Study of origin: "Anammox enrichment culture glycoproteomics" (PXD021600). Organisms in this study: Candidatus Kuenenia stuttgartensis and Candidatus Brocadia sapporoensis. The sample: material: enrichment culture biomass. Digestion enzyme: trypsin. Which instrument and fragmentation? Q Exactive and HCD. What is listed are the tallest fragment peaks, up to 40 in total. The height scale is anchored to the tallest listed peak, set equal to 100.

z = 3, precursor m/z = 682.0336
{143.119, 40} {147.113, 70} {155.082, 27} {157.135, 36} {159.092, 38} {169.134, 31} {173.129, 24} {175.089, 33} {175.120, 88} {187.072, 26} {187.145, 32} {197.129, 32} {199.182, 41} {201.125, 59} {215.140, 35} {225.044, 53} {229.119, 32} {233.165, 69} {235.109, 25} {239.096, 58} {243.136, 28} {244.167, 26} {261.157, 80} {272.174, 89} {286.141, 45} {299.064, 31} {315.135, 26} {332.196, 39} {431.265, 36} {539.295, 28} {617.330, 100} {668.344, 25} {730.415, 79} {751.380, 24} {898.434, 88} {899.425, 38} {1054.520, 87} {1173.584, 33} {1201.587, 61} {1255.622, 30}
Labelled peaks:
617.330: y6
898.434: b8
1054.520: b10
261.157: y2
730.415: y7
147.113: y1
1201.587: b11
286.141: internal EVG
332.196: y3
431.265: y4
539.295: b5
668.344: b6
751.380: b7-H2O
Matches:
#1 RVGPEETEVGFIIGEVANK: 0.99
Modifications: none
Precursor mass error: +7.5 ppm
Explained intensity: 41%
Bonds covered: 11 of 18
Organism: Kuenenia stuttgartiensis
Neutral mass: 2043.079 Da
Order taken from the database: R1-E5, T7-E8, V9-G10, G14-E15